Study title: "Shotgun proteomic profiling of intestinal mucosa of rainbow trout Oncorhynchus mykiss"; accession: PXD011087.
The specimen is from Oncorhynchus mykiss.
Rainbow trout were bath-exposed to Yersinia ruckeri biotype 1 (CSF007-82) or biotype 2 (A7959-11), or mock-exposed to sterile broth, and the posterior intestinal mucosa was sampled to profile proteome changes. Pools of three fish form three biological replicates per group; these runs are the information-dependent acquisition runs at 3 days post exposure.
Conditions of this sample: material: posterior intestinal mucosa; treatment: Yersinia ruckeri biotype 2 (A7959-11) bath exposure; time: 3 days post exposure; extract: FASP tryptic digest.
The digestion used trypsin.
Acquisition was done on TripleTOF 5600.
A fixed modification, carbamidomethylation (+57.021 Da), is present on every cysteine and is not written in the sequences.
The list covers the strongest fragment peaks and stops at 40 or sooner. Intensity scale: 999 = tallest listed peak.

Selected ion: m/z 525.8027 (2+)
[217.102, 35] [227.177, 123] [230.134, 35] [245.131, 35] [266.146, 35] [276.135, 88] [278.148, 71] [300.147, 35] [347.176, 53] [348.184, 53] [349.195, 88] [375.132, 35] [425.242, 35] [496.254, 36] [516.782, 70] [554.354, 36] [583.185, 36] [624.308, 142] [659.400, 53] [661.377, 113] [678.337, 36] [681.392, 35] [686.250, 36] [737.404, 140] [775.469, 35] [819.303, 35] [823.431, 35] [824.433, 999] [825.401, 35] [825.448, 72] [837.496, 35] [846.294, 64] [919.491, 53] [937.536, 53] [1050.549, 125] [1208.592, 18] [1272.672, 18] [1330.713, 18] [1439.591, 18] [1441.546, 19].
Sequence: IISLFQAMK
How sure: confident, 99%
Mods: none; Elemental formula: C49H83N11O12S; Theoretical neutral mass: 1049.5943 Da; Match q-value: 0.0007; Order not shown by the fragments: F5-Q6, M8-K9
Assigned peaks: 824.433 is y7, 624.308 is y5, 737.404 is y6, 227.177 is b2, 349.195 is y3, 276.135 is internal FQ, 278.148 is y2, 919.491 is y8-H2O